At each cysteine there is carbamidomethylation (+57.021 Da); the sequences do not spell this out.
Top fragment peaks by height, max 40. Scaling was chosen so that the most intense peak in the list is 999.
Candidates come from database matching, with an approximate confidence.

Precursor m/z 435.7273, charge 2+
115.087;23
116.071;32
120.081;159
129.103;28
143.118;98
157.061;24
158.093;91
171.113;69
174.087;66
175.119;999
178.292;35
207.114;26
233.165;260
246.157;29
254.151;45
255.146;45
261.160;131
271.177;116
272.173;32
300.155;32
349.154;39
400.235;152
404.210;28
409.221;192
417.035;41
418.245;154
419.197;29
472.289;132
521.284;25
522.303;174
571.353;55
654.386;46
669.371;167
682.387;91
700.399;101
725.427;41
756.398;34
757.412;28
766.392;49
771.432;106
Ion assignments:
y1 +R	175.12
y2 +A	246.16
y3 +Y	409.22
y4 +L	522.30
y5 +F	669.37
y6 +S	756.40
b3 +NSF	349.15
y1-NH3	158.09
a2	174.09
int. FL-CO	233.17
int. FL	261.16
imm. F	120.08
Ranked matches:
- NSFLYAR (very strong)
Modifications: none; Calculated monoisotopic mass: 869.4396 Da; Share of listed intensity explained: 58%; Backbone bonds with an ion: 6 of 6; Protein: Actin filament-associated protein 1-like 1 (AFAP1L1, Q8TED9); Precursor neutral mass: 869.440 Da; Residues the ladder does not order: none

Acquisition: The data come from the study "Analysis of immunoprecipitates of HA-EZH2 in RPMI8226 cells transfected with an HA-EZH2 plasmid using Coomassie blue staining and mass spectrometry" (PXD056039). The sample originates from Homo sapiens. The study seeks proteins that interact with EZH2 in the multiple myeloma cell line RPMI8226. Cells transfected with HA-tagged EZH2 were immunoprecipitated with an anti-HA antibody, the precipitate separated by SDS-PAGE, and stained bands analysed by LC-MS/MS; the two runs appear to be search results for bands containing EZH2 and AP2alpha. The sample: strain: RPMI8226; material: myeloma cell line immunoprecipitate; genotype: transfected with HA-EZH2 plasmid; treatment: anti-HA immunoprecipitation (bait HA-EZH2); extract: anti-HA immunoprecipitate, SDS-PAGE gel band, trypsin digest. The sample was digested using trypsin. Data were collected with HCD fragmentation on LTQ Orbitrap.